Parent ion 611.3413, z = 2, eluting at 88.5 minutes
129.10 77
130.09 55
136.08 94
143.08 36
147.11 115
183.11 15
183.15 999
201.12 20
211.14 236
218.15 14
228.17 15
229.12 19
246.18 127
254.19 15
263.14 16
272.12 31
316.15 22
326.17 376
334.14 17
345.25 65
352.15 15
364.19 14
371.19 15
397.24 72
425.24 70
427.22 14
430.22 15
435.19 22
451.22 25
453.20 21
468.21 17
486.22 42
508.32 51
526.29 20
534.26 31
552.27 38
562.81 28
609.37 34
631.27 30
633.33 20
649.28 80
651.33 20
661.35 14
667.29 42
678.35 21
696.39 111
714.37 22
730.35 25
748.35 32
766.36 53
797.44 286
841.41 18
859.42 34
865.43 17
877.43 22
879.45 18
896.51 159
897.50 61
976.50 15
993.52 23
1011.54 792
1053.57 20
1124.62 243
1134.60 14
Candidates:
- PIDVTSTYVVK [99%]
Calculated mass: 1220.6653 Da
Intensity explained: 82%
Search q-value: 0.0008
Source protein: Vitellogenin (RvY_01073-1, A0A1D1UL42)
Position in protein: 1641-1651
Order not shown by the fragments: S6-T7
Peak assignments:
m/z 147.11: y1
m/z 246.18: y2
m/z 345.25: y3
m/z 696.39: y6
m/z 797.44: y7
m/z 896.51: y8
m/z 1011.54: y9
m/z 1124.62: y10
m/z 211.14: b2
m/z 326.17: b3
m/z 425.24: b4
m/z 526.29: b5
m/z 714.37: b7
m/z 877.43: b8
m/z 976.50: b9
m/z 129.10: y1-H2O
m/z 130.09: y1-NH3
m/z 228.17: y2-H2O
m/z 993.52: y9-H2O
m/z 859.42: b8-H2O
m/z 183.15: a2
m/z 397.24: a4
m/z 201.12: internal-VT
m/z 229.12: internal-ID
m/z 263.14: internal-YV
m/z 316.15: internal-DVT
m/z 334.14: internal-STY-H2O
m/z 352.15: internal-STY
m/z 364.19: internal-TYV
m/z 451.22: internal-STYV
m/z 453.20: internal-TSTY
m/z 136.08: imm. Y

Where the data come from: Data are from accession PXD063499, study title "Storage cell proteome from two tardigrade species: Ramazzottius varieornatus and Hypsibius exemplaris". The study covers Ramazzottius varieornatus and Hypsibius exemplaris. The sample: material: storage cells; treatment: starved 48 h. Digest: trypsin. Measured on Orbitrap Exploris 480 (HCD).